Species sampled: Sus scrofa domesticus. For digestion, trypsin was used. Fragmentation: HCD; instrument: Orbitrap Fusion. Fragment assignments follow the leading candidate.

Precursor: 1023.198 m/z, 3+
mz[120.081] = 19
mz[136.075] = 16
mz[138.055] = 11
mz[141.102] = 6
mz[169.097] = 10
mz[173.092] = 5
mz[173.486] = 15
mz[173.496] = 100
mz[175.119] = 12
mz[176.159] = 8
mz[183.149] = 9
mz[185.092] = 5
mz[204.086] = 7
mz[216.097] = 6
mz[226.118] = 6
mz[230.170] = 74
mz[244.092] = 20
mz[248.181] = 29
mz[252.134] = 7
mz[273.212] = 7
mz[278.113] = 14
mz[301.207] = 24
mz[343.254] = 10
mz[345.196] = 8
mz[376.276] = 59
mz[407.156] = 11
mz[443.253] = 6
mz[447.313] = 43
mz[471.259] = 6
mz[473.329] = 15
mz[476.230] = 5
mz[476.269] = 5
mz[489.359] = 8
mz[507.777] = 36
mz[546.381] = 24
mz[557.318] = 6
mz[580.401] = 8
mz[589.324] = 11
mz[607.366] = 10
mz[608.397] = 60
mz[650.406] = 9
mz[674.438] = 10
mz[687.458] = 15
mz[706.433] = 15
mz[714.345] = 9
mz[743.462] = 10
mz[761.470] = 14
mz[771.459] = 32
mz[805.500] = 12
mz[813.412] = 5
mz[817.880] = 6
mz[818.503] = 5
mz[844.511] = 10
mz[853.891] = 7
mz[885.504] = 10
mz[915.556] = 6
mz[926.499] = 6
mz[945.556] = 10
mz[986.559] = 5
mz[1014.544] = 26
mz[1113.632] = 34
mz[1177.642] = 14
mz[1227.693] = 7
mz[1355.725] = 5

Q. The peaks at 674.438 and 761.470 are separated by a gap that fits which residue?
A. Observed 87.032, residue mass 87.032, matched to serine (S).

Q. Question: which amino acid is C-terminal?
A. That is lysine (K).

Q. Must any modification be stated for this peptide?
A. Reportable modification: yes; a TMT 6/10/11-plex tag on the N-terminus, oxidation on M19 and a TMT 6/10/11-plex tag on K24.

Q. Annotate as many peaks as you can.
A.
120.081  imm F
136.075  imm Y
141.102  int. PA-CO
169.097  int. PA
173.092  int. AT
216.097  int. SQ
230.170  whole tag
244.092  int. NE
273.212  a1
278.113  int. YN
301.207  b1
376.276  y1
407.156  int. YNE
447.313  y2
471.259  int. PPIY
546.381  y3
580.401  a4
589.324  y9²⁺
608.397  b4
674.438  y4
714.345  int. PPIYNE
743.462  y5-H2O
761.470  y5
771.459  b5
844.511  y6-CH4SO
885.504  b6
945.556  y7-CH4SO
1014.544  b7
1177.642  y9

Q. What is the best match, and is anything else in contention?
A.
1. [TMT6plex]-APPIYNEVLEFDDGTPATM[Oxidation]SQVAK[TMT6plex], high
2. [TMT6plex]-APPIYNEVLEFDDGTP[Oxidation]ATMSQVAK[TMT6plex], very low
The site of the modification is ambiguous.

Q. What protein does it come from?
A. Cytochrome c1, heme protein, mitochondrial (CYC1, A0A287AZF9), residues 246 to 269; it is shared, with other genes numbering 2.

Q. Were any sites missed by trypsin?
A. Missed sites: 0.